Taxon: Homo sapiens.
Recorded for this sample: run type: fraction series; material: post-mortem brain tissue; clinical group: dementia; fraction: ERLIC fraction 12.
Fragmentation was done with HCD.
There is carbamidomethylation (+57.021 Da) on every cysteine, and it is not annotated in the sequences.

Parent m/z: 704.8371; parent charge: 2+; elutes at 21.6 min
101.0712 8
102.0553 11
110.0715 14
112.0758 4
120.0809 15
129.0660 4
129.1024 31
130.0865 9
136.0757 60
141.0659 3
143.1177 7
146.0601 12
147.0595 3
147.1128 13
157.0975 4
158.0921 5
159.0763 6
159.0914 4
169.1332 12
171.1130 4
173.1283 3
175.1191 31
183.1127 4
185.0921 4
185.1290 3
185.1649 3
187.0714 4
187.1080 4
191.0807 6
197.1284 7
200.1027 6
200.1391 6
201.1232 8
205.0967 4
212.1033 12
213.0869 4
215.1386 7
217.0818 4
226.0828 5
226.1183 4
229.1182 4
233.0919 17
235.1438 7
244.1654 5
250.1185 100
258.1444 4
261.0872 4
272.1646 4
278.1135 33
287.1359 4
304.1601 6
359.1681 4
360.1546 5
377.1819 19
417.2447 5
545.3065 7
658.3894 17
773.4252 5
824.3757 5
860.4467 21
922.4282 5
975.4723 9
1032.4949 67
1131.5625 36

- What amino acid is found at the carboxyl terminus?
  It is arginine (R).

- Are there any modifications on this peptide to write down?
  No modification to report.

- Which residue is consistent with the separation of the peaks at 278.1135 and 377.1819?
  The step is 99.0684; valine (V) has residue mass 99.0684 and matches it.

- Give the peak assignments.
  175.1191 y1 | 304.1601 y2 | 417.2447 y3 | 545.3065 y4 | 658.3894 y5 | 860.4467 y7 | 975.4723 y8 | 1032.4949 y9 | 1131.5625 y10 | 278.1135 b2 | 377.1819 b3 | 158.0921 y1-NH3 | 287.1359 y2-NH3 | 261.0872 b2-NH3 | 359.1681 b3-H2O | 360.1546 b3-NH3 | 250.1185 a2 | 129.1024 internal-VG-CO | 157.0975 internal-VG | 201.1232 internal-DL-CO | 229.1182 internal-DL | 101.0712 imm(Q) | 102.0553 imm(E) | 136.0757 imm(Y)

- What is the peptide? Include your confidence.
  NYVGDSDLQLER
Confidence: firm
Competing matches: n/a

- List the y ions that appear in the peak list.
  y1, y2, y3, y4, y5, y7, y8, y9 and y10.